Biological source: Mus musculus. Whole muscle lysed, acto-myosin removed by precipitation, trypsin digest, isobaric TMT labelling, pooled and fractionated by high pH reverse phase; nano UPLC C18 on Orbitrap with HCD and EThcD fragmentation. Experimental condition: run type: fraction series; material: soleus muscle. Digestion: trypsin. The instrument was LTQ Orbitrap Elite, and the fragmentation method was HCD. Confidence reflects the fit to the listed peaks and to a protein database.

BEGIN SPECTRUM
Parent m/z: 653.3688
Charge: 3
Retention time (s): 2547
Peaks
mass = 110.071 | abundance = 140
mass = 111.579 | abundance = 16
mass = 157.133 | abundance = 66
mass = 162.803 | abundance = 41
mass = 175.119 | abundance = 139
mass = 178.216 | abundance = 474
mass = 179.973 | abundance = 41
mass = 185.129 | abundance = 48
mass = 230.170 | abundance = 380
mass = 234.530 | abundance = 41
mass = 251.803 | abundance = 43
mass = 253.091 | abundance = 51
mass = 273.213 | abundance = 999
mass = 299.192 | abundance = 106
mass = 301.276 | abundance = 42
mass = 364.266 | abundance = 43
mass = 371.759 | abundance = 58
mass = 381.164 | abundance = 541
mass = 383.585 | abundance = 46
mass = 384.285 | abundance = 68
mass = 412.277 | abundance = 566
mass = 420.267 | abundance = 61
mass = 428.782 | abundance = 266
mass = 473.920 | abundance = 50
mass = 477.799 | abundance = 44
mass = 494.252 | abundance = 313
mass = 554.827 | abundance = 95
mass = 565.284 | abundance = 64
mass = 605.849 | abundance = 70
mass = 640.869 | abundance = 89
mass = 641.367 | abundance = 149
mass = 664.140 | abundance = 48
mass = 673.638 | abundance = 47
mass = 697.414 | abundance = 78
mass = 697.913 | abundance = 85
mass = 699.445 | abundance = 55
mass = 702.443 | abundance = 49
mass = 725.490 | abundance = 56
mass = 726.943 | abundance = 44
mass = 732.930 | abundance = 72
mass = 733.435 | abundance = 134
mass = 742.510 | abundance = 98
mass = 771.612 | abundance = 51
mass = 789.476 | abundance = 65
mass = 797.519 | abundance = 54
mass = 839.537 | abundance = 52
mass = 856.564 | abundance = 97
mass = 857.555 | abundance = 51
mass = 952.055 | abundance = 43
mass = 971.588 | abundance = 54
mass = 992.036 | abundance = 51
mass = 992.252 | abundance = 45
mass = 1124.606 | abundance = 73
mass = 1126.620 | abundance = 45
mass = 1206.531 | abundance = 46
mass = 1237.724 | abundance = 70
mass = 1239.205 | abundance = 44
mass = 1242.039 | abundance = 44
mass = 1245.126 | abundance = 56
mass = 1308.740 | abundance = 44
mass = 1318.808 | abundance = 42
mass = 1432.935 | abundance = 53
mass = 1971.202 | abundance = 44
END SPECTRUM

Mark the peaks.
{"y1": 175.119, "y4": 742.510, "y4++": 371.759, "y5": 856.564, "y5++": 428.782, "y6": 971.588, "y7++": 554.827, "y9++": 640.869, "y10++": 697.414, "y11++": 732.930, "y12++": 789.476, "b1": 381.164, "b2": 494.252, "b3": 565.284, "y4-NH3": 725.490, "y5-NH3": 839.537, "y5-NH3++": 420.267, "immonium H": 110.071, "cleaved tag": 230.170, "y10++ iso1": 697.913}

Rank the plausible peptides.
{"[TMT6plex]-C[Trioxidation]LALATHDNPLK[TMT6plex]R": "high"}